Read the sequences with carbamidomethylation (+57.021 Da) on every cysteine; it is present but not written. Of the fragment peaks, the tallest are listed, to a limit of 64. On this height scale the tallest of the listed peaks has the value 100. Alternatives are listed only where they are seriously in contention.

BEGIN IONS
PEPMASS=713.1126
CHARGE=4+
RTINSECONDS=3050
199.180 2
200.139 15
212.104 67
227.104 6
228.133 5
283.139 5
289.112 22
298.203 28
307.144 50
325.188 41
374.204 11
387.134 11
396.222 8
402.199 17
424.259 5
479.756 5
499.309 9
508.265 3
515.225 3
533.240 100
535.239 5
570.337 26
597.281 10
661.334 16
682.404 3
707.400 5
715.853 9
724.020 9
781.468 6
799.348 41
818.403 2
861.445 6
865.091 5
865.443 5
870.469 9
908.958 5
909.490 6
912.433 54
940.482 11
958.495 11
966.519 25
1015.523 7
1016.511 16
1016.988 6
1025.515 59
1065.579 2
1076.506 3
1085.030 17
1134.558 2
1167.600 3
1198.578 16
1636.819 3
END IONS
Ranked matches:
1) SVAPNLVHTDEREPAAFGPSLKPECK	probable, 90%
Calculated mass: 2848.4178 Da | Error: +1.2 ppm | Share of listed intensity explained: 39% | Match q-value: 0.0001 | Neutral mass: 2848.421 Da
Labelled peaks: y4 = 533.240, y2 = 307.144, int. PNL = 325.188, y19++ = 1085.030, y5 = 661.334, int. PEC = 387.134, y8-H2O = 940.482, y8 = 958.495, b13-H2O++ = 715.853, int. APNL = 396.222, y9 = 1015.523, y7 = 861.445, int. PNLV = 424.259, int. APN = 283.139, b17-H2O++ = 908.958, y8++ = 479.756, y19-NH3++ = 1076.506, y9++ = 508.265, y4-H2O = 515.225, y20++ = 1134.558

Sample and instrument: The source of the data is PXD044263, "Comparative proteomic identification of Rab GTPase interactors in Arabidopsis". Biological source: Arabidopsis thaliana. Sample details: strain: Col-0; material: roots; treatment: naphthyl acetic acid; dose: 5 µM; time: 3 days after treatment (17 days growth); medium: 0.3x Murashige and Skoog, 1% sucrose, liquid; extract: anti-GFP co-immunoprecipitation of crosslinked microsomes. Protease for the digest: trypsin. The experiment used Q Exactive as its mass spectrometer.